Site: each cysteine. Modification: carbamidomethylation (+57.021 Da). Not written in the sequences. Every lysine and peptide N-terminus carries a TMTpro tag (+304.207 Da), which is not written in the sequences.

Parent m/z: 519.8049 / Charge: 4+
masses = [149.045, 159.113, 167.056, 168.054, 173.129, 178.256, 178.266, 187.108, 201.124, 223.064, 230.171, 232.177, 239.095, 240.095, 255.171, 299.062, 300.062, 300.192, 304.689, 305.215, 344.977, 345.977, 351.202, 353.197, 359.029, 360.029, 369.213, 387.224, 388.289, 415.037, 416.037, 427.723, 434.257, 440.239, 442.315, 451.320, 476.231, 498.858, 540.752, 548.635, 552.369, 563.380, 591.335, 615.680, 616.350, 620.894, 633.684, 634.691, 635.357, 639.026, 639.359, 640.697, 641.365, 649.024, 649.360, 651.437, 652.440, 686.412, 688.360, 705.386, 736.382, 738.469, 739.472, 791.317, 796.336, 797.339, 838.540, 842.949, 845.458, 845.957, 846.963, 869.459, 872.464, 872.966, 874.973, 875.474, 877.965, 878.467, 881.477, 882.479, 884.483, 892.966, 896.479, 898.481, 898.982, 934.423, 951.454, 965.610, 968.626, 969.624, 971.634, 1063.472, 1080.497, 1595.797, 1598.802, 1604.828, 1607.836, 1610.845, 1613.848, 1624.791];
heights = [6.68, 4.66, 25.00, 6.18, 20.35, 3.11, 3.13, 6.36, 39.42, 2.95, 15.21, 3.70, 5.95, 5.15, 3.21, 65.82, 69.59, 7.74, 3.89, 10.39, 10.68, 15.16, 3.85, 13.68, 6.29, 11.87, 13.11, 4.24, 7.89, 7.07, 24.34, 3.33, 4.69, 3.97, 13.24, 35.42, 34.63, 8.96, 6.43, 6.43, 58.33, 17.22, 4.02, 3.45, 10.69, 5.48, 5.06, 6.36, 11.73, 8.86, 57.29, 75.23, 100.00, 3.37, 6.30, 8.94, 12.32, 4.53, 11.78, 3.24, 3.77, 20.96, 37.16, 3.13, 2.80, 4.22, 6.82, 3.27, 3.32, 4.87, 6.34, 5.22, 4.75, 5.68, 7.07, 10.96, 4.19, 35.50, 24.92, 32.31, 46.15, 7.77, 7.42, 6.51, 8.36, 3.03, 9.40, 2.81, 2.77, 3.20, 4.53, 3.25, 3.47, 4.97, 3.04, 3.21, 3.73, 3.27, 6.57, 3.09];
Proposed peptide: ERDMDELKK
Assignment confidence: 90%
Modified residues: only the fixed ones
Theoretical neutral mass: 2075.1867 Da
Precursor mass error: +1.8 ppm
Share of listed intensity explained: 14%
Bond coverage: 7 of 8
Source protein: Sodium/potassium-transporting ATPase subunit alpha-1 (Atp1a1, Q8VDN2)
Position in protein: 29-37
Organism: Mus musculus
Measured neutral mass: 2075.190 Da
Interpreted peaks: 451.32 y1, 476.23 b5^2+, 563.38 y4^2+, 353.20 b3^2+, 442.32 y2^2+, 688.36 b3-17, 305.22 whole tag, 951.45 b5, 498.86 y3^2+, 540.75 b6^2+, 620.89 y5^2+, 434.26 b1, 686.41 y6^2+, 1080.50 b6, 1063.47 b6-17, 705.39 b3, 934.42 b5-17

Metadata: The sample was obtained from Mus musculus. Experimental condition: material: heart. Proteins were proteolysed with trypsin. Tandem mass spectra were obtained on Orbitrap Fusion Lumos by means of HCD fragmentation.